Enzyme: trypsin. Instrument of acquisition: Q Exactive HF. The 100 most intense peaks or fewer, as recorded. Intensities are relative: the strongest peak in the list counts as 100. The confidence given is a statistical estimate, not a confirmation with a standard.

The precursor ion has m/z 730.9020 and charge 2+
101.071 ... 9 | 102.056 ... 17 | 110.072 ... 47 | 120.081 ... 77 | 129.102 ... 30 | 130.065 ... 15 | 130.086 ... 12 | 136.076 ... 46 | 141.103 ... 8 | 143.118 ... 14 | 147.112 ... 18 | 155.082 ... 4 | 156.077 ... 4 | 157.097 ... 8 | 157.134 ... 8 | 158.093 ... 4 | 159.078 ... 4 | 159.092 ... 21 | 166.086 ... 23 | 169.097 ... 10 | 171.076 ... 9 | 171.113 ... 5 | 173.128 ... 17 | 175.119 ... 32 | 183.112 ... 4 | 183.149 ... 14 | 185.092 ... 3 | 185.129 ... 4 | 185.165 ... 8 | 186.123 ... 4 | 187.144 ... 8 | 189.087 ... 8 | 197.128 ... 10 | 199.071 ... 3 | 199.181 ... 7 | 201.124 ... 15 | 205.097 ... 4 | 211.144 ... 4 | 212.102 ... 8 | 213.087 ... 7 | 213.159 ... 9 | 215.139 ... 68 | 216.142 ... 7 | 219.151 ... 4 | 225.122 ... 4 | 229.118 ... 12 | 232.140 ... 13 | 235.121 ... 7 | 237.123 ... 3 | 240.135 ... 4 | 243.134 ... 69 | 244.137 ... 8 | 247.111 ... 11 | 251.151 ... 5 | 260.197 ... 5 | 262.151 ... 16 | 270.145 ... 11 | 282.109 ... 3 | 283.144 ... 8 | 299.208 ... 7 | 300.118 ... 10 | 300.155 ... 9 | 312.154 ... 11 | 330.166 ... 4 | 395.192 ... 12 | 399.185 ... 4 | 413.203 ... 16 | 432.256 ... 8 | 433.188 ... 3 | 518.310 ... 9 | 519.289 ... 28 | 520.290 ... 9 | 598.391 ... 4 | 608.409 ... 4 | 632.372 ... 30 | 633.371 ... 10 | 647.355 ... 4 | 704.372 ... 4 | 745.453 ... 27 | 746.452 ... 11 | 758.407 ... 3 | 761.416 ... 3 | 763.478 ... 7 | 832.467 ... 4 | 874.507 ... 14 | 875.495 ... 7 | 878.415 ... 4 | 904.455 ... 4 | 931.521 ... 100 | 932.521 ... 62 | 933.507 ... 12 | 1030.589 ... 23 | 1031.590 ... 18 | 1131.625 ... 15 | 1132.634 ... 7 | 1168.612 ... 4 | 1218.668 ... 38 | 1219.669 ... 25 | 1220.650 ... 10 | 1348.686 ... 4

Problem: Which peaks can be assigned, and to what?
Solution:
ion	m/z
y9	931.52
b2	243.13
a2	215.14
y9 isotope	932.52
y12	1218.67
y1	175.12
y6	632.37
y5	519.29
y7	745.45
y12 isotope	1219.67
y10	1030.59
y10 isotope	1031.59
immonium E	102.06
b4-H2O	413.20
y8	874.51
y2	232.14
y7 isotope	746.45
b3-H2O	312.15
y6 isotope	633.37
y5 isotope	520.29
internal GEI	300.16
b2 isotope	244.14
y4	432.26
a2 isotope	216.14
b3	330.17
b2-H2O	225.12
y1-NH3	158.09

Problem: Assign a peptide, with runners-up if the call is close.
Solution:
1. IESTVGEILSTVGR - confident

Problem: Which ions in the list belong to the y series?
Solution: y1, y2, y4, y5, y6, y7, y8, y9, y10 and y12.

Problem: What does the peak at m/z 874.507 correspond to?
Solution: At m/z 874.507: y8, corresponding to the last 8 residues (EILSTVGR), charge 1+.

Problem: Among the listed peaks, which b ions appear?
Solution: b2 and b3.